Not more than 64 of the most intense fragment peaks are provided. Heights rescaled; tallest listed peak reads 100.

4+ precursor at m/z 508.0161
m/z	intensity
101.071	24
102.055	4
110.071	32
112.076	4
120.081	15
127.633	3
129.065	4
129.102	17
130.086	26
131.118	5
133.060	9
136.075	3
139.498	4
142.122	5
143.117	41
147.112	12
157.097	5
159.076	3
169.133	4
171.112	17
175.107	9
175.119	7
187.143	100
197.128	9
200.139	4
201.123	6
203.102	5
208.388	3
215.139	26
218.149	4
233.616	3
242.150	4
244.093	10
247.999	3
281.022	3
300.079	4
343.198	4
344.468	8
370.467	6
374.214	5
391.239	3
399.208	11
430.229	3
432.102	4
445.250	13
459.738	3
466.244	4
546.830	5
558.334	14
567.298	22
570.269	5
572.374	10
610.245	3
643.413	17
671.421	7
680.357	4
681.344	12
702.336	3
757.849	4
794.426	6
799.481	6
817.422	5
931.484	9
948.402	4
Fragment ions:
- a2, 143.117
- immonium H, 110.071
- immonium Q, 101.071
- y5, 567.298
- b2, 171.112
- y6, 681.344
- y3, 399.208
- y8, 931.484
- y1, 175.119
- y7, 794.426
- TLQ internal, 343.198
- immonium E, 102.055
- y13-NH3²⁺, 757.849
- y8²⁺, 466.244
- y12²⁺, 702.336
Call: GLITLQDDELHINPAHSR
Assignment confidence: 90%
Other possibilities: -
PTMs: none
Formula: C87H141N27O29
Precursor error: -1.8 ppm
Intensity explained: 31%
Protein match: Glycerol-3-phosphate acyltransferase (plsB, P0A7A7)
Observed mass: 2028.035 Da
Peptide ends: one end was not made by the enzyme
Stretches of unproven order: G1-L2, I3-Q6, D7-L10, P14-A15, H16-S17

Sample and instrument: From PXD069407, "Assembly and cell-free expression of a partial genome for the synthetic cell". Recorded for this sample: material: cell-free expression reaction (PURE system); time: 16 h at 37 °C; extract: tryptic digest. Cleavage enzyme: trypsin. Measurements were performed with Q Exactive as the instrument.